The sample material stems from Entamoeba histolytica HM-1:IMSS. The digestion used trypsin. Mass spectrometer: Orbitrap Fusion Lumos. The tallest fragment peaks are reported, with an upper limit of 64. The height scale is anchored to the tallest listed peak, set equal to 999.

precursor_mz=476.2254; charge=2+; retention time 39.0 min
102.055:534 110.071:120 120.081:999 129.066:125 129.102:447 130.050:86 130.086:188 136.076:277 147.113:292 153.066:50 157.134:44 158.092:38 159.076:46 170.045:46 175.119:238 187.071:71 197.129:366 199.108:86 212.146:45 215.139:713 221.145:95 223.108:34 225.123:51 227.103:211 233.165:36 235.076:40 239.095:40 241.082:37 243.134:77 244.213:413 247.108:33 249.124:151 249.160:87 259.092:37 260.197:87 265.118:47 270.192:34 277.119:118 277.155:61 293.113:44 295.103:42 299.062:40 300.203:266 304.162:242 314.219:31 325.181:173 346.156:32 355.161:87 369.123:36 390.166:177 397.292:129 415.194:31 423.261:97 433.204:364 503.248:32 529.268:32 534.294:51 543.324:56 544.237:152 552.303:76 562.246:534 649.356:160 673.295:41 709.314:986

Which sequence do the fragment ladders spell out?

The neutral mass is 950.436 Da for the 2+ precursor at m/z 476.2254.

y series, read from the C-terminus, beginning at water plus a proton (19.018):
y1 175.119: +156.101 = R
y2 304.162: +129.043 = E
y3 433.204: +129.042 = E
y4 562.246: +129.042 = E
y5 709.314: +147.068 = F
Delta mass, final y ion to intact peptide (MH+): 242.13 = tentatively E + L/I, or K + N, order unknown

What the steps support is [242.13 Da]FEEER; they leave the rest open.

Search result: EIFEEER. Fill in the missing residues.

- EI: calculated 242.127, observed 242.13
Calculated mass 950.435 Da; observed 950.436 Da.

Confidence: near certain
Ions assigned:
a1: 102.06
immonium F: 120.08
y1-17: 158.09
y1: 175.12
a2: 215.14
b2-18: 225.12
internal-EE-18: 241.08
b2: 243.13
internal-FE-28: 249.12
internal-EE: 259.09
internal-FE: 277.12
y2: 304.16
y5-18^2: 346.16
y5^2: 355.16
y3-18: 415.19
y3: 433.20
y4-18: 544.24
y4: 562.25
y5: 709.31